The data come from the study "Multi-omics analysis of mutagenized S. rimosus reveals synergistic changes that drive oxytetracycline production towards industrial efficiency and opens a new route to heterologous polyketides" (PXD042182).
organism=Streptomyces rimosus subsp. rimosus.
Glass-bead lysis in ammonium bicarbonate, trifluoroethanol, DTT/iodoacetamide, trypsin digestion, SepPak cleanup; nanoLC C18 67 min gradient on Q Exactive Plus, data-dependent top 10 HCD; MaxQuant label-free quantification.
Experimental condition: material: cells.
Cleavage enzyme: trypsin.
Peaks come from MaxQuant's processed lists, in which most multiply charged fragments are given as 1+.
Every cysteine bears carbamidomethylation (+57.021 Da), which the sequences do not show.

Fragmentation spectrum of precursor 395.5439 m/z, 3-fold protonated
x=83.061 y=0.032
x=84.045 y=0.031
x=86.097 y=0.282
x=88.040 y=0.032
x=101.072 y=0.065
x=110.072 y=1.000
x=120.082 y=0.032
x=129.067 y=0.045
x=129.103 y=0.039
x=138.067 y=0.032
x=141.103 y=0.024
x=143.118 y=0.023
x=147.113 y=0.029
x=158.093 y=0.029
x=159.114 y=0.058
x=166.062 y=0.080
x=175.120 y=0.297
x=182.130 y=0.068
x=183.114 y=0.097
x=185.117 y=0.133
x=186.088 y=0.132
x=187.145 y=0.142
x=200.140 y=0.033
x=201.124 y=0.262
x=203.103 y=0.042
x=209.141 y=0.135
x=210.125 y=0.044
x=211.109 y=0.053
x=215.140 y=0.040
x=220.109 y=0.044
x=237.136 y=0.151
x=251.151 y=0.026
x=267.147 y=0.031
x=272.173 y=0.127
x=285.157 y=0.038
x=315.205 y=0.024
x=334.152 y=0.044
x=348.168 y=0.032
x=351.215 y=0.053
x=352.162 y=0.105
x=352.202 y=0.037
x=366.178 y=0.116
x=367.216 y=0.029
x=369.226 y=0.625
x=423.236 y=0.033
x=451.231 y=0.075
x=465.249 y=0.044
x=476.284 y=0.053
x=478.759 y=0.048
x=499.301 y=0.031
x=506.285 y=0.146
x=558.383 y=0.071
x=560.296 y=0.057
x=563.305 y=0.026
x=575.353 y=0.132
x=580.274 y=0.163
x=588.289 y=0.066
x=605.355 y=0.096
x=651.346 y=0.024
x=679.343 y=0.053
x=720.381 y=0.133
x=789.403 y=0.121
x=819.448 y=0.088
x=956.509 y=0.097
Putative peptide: DLHVDVHPPR (99%)
Mods: none
Molecular formula: C52H81N17O15
Monoisotopic mass: 1183.6098 Da
Error: +0.1 ppm
Assignments:
x=83.061 y=0.032 [?]
x=84.045 y=0.031 [?]
x=86.097 y=0.282 [L/I immonium]
x=88.040 y=0.032 [a1]
x=101.072 y=0.065 [?]
x=110.072 y=1.000 [H immonium]
x=120.082 y=0.032 [?]
x=129.067 y=0.045 [?]
x=129.103 y=0.039 [?]
x=138.067 y=0.032 [?]
x=141.103 y=0.024 [?]
x=143.118 y=0.023 [?]
x=147.113 y=0.029 [?]
x=158.093 y=0.029 [y1-NH3]
x=159.114 y=0.058 [?]
x=166.062 y=0.080 [?]
x=175.120 y=0.297 [y1]
x=182.130 y=0.068 [?]
x=183.114 y=0.097 [?]
x=185.117 y=0.133 [y3++]
x=186.088 y=0.132 [?]
x=187.145 y=0.142 [?]
x=200.140 y=0.033 [?]
x=201.124 y=0.262 [a2]
x=203.103 y=0.042 [?]
x=209.141 y=0.135 [HV-CO internal]
x=210.125 y=0.044 [?]
x=211.109 y=0.053 [b2-H2O]
x=215.140 y=0.040 [?]
x=220.109 y=0.044 [?]
x=237.136 y=0.151 [HV internal]
x=251.151 y=0.026 [LH internal]
x=267.147 y=0.031 [?]
x=272.173 y=0.127 [y2]
x=285.157 y=0.038 [?]
x=315.205 y=0.024 [?]
x=334.152 y=0.044 [?]
x=348.168 y=0.032 [b3-H2O]
x=351.215 y=0.053 [y3-H2O]
x=352.162 y=0.105 [HVD internal]
x=352.202 y=0.037 [y3-NH3]
x=366.178 y=0.116 [b3]
x=367.216 y=0.029 [?]
x=369.226 y=0.625 [y3]
x=423.236 y=0.033 [?]
x=451.231 y=0.075 [HVDV internal]
x=465.249 y=0.044 [b4]
x=476.284 y=0.053 [?]
x=478.759 y=0.048 [y8++]
x=499.301 y=0.031 [?]
x=506.285 y=0.146 [y4]
x=558.383 y=0.071 [?]
x=560.296 y=0.057 [?]
x=563.305 y=0.026 [?]
x=575.353 y=0.132 [?]
x=580.274 y=0.163 [b5]
x=588.289 y=0.066 [?]
x=605.355 y=0.096 [y5]
x=651.346 y=0.024 [a6]
x=679.343 y=0.053 [b6]
x=720.381 y=0.133 [y6]
x=789.403 y=0.121 [?]
x=819.448 y=0.088 [y7]
x=956.509 y=0.097 [y8]